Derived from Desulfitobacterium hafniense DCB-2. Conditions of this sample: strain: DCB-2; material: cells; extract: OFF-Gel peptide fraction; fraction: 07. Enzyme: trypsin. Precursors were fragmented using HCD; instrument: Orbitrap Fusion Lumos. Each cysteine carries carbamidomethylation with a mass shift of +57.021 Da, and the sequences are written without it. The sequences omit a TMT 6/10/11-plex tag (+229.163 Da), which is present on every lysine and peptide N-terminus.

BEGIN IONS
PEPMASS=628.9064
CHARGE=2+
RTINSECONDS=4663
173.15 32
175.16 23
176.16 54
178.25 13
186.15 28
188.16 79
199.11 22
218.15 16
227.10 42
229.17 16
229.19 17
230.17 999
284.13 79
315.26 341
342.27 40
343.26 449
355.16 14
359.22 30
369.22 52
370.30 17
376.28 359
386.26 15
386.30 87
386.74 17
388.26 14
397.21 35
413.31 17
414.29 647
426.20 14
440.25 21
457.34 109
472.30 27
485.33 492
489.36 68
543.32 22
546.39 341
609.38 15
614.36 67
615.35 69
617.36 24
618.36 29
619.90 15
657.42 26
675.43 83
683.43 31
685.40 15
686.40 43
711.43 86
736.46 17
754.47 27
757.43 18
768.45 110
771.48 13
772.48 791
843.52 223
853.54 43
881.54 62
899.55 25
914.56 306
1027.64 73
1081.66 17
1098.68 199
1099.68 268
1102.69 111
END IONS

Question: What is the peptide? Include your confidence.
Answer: IAAPEGIK
Chance of being right: 95%
Other possibilities: -

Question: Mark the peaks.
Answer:
230.17 intact tag
772.48 y5
414.29 b2
485.33 b3
343.26 b1
376.28 y1
315.26 a1
546.39 y3
914.56 y7
843.52 y6
768.45 b6
457.34 a3
386.30 a2
711.43 b5
675.43 y4
284.13 internal PEG
489.36 y2
881.54 b7
853.54 a7
227.10 internal PE
397.21 internal PEGI
683.43 a5
754.47 y5-18
657.42 y4-18
199.11 internal PE-28
386.74 y5(2+)
619.90 prec-18(2+)
355.16 internal APEG